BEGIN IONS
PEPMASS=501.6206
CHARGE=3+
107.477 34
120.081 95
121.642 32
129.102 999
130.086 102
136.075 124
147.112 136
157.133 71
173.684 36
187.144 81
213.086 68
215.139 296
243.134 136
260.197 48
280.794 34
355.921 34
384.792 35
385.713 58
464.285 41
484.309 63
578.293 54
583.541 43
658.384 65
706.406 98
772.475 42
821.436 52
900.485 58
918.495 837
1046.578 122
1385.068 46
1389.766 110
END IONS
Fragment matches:
120.081	Imm-F
129.102	y(1)-18
130.086	y(1)-17
147.112	y(1)
213.086	internal PN[Deamidated]
215.139	a(2)
243.134	b(2)
260.197	y(2)
464.285	y(4)
706.406	y(6)
821.436	y(7)
900.485	y(8)-18
918.495	y(8)
1046.578	y(9)
1389.766	y(12)
Best match: IETLKPN[Deamidated]EIGFLK (prob. 99%)
Formula: C70H115N15O21
Monoisotopic mass: 1501.8392 Da
Mass error: +0.5 ppm
Matched intensity: 79%
Bonds covered: 9 of 12
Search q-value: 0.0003
Neutral mass: 1501.840 Da
Order taken from the database: T3-L4, E8-I9, G10-F11

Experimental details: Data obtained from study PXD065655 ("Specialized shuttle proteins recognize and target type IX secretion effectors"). The sample derives from Flavobacterium johnsoniae. Recorded for this sample: strain: CJ1827 (streptomycin-resistant derivative of ATCC 17061); material: cell lysate; medium: Casitone Yeast Extract (CYE); extract: anti-GFP co-immunoprecipitation after DSSO cross-linking. Proteins were proteolysed with trypsin. Recorded on Q Exactive Plus. Multiply charged fragments may be listed at their singly charged m/z, since the data were charge-deconvoluted.